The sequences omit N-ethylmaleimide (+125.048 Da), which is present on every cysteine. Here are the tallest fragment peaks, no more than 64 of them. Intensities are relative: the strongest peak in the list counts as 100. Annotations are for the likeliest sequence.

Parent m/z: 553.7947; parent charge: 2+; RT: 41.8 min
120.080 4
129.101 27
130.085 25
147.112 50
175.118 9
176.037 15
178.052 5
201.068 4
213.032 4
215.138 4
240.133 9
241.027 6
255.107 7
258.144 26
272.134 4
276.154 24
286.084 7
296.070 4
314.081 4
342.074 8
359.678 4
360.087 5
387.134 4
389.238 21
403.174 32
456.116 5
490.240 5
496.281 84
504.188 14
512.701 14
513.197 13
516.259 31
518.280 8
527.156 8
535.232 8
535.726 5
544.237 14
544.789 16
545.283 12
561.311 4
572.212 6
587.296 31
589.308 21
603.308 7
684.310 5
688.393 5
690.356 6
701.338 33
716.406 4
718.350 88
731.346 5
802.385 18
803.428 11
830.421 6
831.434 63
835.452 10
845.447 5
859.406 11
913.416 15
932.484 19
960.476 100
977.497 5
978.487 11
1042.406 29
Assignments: imm. F 120.080, y1-H2O 129.101, y1-NH3 130.085, y1 147.112, b2-NH3 255.107, y2-H2O 258.144, b2 272.134, y2 276.154, b6++ 359.678, y3 389.238, b4 490.240, y8++ 496.281, y4 518.280, parent-H2O++ 544.789, parent-NH3++ 545.283, a5 561.311, b5 589.308, a6 690.356, b6 718.350, b7 831.434, y7 835.452, a8 932.484, b8 960.476
First choice: DRFAVELEK
Certainty: 99%
Chemical formula: C49H79N13O16
Precursor mass error: -1.7 ppm
Matched intensity: 59%
Bonds covered: 7 of 8
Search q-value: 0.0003
Neutral mass: 1105.575 Da
Order not fixed by the main ion series: F3-A4

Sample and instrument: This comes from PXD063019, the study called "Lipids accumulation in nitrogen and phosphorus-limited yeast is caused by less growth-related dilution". Species listed for the study: Yarrowia lipolytica and Rhodotorula toruloides. Experimental condition: strain: IFO0880; material: cells; method: label-free data-dependent acquisition, Orbitrap Fusion Lumos. The proteins were cleaved with trypsin. Fragmented using HCD.